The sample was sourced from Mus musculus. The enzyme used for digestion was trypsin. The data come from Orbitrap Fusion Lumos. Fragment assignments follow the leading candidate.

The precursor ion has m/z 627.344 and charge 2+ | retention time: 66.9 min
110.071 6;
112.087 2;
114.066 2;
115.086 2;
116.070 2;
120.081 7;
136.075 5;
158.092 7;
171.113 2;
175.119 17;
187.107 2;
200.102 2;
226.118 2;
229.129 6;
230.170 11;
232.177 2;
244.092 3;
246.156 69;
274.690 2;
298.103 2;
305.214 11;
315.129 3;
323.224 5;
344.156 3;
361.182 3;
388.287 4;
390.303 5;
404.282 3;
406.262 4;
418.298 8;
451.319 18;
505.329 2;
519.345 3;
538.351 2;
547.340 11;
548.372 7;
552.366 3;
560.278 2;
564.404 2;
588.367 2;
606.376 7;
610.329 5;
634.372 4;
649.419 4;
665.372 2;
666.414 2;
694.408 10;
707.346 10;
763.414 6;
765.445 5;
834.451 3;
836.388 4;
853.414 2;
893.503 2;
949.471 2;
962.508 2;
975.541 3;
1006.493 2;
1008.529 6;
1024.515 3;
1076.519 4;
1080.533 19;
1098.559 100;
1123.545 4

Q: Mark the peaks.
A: R-NH3 immonium = 112.09, F immonium = 120.08, y1-NH3 = 158.09, y1 = 175.12, y2-NH3 = 229.13, y2 = 246.16, tag ion = 305.21, internal AQD = 315.13, y3-NH3 = 344.16, y3 = 361.18, a1 = 390.30, b1 = 418.30, a2 = 519.35, b2 = 547.34, y5 = 560.28, a3 = 666.41, b3 = 694.41, y6 = 707.35, b4 = 765.45, y7 = 836.39, b5 = 893.50, b6 = 1008.53

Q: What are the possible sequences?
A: (tmtpro)-LEFAQDAR (0.99)

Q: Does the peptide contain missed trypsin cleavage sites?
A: Missed sites: 0.

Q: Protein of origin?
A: [F-actin]-monooxygenase MICAL1 (Mical1, Q8VDP3), residues 349 to 356.

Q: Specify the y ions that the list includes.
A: y1, y2, y3, y5, y6 and y7.

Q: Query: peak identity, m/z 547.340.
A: You are looking at b2 at m/z 547.340, which corresponds to the first 2 residues (LE), charge 1+.